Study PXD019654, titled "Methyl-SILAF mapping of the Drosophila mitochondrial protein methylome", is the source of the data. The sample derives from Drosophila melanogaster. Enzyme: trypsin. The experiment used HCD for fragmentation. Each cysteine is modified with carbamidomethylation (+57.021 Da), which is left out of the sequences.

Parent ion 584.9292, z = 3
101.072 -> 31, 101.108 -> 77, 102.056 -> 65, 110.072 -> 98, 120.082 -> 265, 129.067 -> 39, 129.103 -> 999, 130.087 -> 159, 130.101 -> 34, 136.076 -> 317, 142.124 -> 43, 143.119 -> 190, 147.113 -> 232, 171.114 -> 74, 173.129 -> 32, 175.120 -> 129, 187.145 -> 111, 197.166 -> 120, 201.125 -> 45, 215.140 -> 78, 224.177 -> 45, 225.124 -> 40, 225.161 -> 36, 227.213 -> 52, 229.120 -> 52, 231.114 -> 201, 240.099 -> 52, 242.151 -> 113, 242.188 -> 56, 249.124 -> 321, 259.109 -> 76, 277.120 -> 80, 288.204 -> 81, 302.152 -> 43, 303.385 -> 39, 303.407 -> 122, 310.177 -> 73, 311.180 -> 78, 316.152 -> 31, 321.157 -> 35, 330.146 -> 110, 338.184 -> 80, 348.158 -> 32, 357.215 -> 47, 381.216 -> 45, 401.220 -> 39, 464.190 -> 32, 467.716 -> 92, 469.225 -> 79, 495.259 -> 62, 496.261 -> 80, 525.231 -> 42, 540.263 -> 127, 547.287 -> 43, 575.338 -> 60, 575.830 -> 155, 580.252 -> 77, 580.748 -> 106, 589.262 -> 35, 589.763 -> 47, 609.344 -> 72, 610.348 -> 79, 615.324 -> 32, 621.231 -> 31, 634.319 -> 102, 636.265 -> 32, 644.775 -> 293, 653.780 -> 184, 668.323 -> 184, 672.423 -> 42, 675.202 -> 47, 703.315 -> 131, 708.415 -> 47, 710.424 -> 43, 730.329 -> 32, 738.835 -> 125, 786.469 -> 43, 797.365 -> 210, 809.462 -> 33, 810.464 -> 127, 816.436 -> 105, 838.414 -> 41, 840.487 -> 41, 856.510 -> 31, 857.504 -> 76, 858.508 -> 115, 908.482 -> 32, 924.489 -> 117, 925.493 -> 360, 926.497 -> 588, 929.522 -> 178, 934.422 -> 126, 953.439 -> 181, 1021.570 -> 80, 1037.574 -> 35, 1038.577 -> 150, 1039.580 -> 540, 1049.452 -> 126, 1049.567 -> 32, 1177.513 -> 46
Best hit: EFAVEQDHEQAM[Oxidation]FR
Conf.: near certain
Modified residues: oxidation on M12
Molecular formula: C75H109N21O26S
Calculated monoisotopic mass: 1751.7573 Da
Explained intensity: 29%
Residues the ladder does not order: E1-F2, M12-F13
Matched peaks: a(2)+ = 249.124 | y(10)-H2O++ = 644.775 | F immonium = 120.082 | y(6)+ = 797.365 | y(5)+ = 668.323 | y(10)++ = 653.780 | y(11)++ = 703.315 | y(1)+ = 175.120 | y(4)+ = 540.263 | y(8)+ = 1049.452 | y(7)+ = 934.422 | y(12)++ = 738.835 | b(3)-H2O+ = 330.146 | y(9)-NH3++ = 580.748 | H immonium = 110.072 | y(7)++ = 467.716 | b(2)+ = 277.120 | y(3)+ = 469.225 | y(9)-H2O++ = 580.252 | b(2)-H2O+ = 259.109 | a(1)+ = 102.056 | y(9)++ isotope = 589.763 | y(9)+ = 1177.513 | y(8)++ = 525.231 | y(9)++ = 589.262 | b(3)+ = 348.158 | Q immonium = 101.072